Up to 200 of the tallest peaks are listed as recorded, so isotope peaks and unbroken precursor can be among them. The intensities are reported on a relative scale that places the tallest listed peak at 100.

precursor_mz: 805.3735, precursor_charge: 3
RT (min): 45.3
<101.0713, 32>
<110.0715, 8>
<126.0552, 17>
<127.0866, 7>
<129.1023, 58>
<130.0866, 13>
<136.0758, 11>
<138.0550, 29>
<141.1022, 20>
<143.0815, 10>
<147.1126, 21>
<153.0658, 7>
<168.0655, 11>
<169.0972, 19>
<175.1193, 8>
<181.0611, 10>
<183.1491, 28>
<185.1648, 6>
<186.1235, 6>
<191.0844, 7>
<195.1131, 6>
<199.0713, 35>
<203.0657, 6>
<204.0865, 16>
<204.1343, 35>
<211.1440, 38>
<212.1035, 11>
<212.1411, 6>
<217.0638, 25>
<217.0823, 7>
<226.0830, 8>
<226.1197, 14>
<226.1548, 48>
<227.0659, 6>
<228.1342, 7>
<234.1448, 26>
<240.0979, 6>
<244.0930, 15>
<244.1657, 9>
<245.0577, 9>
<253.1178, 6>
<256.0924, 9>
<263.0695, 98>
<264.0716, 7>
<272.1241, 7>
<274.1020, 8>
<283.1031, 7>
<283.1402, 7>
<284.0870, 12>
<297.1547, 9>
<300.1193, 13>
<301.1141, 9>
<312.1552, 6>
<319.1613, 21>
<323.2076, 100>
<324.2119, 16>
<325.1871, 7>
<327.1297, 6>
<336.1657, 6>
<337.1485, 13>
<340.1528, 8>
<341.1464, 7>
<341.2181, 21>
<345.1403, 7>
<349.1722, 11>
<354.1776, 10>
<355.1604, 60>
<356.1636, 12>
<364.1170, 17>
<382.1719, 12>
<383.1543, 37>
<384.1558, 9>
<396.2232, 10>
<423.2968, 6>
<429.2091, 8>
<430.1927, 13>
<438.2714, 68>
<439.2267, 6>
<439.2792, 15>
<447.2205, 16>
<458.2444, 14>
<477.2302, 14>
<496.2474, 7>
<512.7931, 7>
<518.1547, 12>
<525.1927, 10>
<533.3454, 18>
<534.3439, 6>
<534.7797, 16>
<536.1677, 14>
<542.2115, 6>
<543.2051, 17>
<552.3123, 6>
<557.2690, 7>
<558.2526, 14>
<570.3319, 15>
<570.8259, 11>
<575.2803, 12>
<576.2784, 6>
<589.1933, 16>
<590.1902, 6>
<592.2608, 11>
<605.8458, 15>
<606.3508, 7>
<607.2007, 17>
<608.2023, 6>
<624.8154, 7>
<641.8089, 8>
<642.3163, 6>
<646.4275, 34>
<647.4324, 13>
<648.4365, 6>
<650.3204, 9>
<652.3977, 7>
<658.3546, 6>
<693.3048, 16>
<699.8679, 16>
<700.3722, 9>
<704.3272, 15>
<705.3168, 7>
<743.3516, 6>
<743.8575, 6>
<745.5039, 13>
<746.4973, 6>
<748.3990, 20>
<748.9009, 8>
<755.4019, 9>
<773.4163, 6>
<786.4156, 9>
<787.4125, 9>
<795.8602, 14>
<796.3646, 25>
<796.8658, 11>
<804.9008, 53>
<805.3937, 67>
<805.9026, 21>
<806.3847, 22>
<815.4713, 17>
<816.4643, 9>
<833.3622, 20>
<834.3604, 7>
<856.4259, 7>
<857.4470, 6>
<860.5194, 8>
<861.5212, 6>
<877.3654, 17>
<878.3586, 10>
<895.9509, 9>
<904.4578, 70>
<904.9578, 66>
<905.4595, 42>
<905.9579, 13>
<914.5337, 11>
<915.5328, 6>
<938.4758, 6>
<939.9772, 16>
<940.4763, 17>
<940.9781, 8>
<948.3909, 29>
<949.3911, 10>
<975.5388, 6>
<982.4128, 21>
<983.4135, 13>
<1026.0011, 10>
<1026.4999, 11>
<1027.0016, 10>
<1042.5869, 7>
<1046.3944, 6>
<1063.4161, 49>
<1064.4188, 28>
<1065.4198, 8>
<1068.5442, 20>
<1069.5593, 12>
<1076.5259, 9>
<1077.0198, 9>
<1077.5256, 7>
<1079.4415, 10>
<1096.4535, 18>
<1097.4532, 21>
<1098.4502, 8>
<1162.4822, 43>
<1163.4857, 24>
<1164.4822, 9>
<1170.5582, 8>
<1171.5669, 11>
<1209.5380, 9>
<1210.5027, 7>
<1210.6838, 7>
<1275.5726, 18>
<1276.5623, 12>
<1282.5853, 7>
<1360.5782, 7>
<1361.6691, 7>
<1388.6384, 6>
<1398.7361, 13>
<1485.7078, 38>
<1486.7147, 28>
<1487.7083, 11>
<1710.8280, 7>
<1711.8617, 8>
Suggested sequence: M[Oxidation]DTGDAPPKPLIVDDEEQQDGK, probability 0.99
Monoisotopic mass: 2413.0955 Da
Error: +1.3 ppm
Explained intensity: 46%
Bonds covered: 16 of 21
Protein: Probable ATP-dependent RNA helicase DDX23 (Dmel\CG10333, Q9VJ74)
Species: Drosophila melanogaster
Interpreted peaks: 147.1126 = y1, 204.1343 = y2, 319.1613 = y3, 447.2205 = y4, 575.2803 = y5, 704.3272 = y6, 833.3622 = y7, 948.3909 = y8, 1063.4161 = y9, 1162.4822 = y10, 1275.5726 = y11, 1485.7078 = y13, 743.3516 = y13++, 904.4578 = y16++, 939.9772 = y17++, 1026.0011 = y19++, 1076.5259 = y20++, 263.0695 = b2, 364.1170 = b3, 536.1677 = b5, 607.2007 = b6, 129.1023 = y1-H2O, 130.0866 = y1-NH3, 186.1235 = y2-H2O, 429.2091 = y4-H2O, 430.1927 = y4-NH3, 557.2690 = y5-H2O, 558.2526 = y5-NH3, 1046.3944 = y9-NH3, 895.9509 = y16-NH3++, 199.0713 = b2-CH4SO, 245.0577 = b2-H2O, 300.1193 = b3-CH4SO, 518.1547 = b5-H2O, 543.2051 = b6-CH4SO, 589.1933 = b6-H2O, 244.0930 = int. GDA, 256.0924 = int. DTG-H2O, 274.1020 = int. DTG, 301.1141 = int. QDG, 323.2076 = int. PPK, 341.1464 = int. GDAP, 345.1403 = int. TGDA, 423.2968 = int. PLIV, 533.3454 = int. PPKPL, 646.4275 = int. PPKPLI, 101.0713 = imm. Q, 264.0716 = b2 isotope, 324.2119 = int. PPK isotope, 534.3439 = int. PPKPL isotope, 576.2784 = y5 isotope, 608.2023 = b6 isotope, 647.4324 = int. PPKPLI isotope, 648.4365 = int. PPKPLI 2nd isotope, 743.8575 = y13++ isotope, 834.3604 = y7 isotope, 904.9578 = y16++ isotope, 905.4595 = y16++ 2nd isotope, 905.9579 = y16++ 3rd isotope, 940.4763 = y17++ isotope, 940.9781 = y17++ 2nd isotope, 949.3911 = y8 isotope, 1026.4999 = y19++ isotope, 1027.0016 = y19++ 2nd isotope, 1064.4188 = y9 isotope, 1065.4198 = y9 2nd isotope, 1077.0198 = y20++ isotope, 1077.5256 = y20++ 2nd isotope, 1163.4857 = y10 isotope, 1164.4822 = y10 2nd isotope, 1486.7147 = y13 isotope, 1487.7083 = y13 2nd isotope

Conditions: The sample under study is from Drosophila melanogaster. Protease: trypsin. The measurements used Q Exactive as the mass spectrometer and HCD for fragmentation.